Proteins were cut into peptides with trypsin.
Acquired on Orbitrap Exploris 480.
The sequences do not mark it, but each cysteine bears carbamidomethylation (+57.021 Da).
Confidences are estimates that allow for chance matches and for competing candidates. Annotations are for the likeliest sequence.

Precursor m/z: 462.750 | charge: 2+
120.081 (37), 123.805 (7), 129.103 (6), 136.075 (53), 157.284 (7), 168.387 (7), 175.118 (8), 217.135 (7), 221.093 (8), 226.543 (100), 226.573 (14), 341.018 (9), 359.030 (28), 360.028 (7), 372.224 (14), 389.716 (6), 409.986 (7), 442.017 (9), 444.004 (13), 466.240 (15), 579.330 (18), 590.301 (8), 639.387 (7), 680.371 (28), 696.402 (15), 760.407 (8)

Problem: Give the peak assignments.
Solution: imm(F) = 120.081 | y6 = 680.371 | y5 = 579.330 | y4 = 466.240 | y7-NH3 = 760.407 | y1 = 175.118 | a2 = 217.135

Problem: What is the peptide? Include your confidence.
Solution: FPTISGFR - very strong